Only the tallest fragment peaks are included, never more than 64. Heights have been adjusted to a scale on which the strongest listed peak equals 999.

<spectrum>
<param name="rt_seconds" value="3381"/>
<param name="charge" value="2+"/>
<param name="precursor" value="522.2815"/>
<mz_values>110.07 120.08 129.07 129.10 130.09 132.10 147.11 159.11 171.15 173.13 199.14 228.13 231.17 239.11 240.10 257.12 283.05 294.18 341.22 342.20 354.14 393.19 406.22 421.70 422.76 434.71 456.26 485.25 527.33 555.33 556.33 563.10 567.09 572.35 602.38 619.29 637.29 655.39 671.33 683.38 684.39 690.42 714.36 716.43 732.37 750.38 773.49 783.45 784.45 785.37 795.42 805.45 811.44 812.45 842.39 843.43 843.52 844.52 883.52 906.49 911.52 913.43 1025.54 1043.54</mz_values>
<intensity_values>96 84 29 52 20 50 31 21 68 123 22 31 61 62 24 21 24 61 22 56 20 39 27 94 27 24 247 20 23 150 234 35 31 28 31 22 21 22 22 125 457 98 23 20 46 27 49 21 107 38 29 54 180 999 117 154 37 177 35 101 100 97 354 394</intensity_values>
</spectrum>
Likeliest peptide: HTDPVSIFK
How sure: 90%
Precursor mass error: +3.5 ppm | Cleavages seen: 6 of 8 | Source protein: Chloride anion exchanger (SLC26A3, P40879) | Taxon: Homo sapiens
Marked peaks: 147.11 is y1, 294.18 is y2, 690.42 is y6, 805.45 is y7, 906.49 is y8, 239.11 is b2, 354.14 is b3, 637.29 is b6, 750.38 is b7, 129.10 is y1-H2O, 130.09 is y1-NH3, 619.29 is b6-H2O, 732.37 is b7-H2O, 110.07 is imm. H, 120.08 is imm. F

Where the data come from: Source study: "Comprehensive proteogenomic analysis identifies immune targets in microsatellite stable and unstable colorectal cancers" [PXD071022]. Sample species: Homo sapiens. Sample conditions: material: primary tumor tissue (colon); clinical group: colorectal adenocarcinoma; extract: HLA class I peptides (W6/32 immunoprecipitation). No protease digestion was performed before the peptides were measured. The mass spectrometer was Orbitrap Ascend.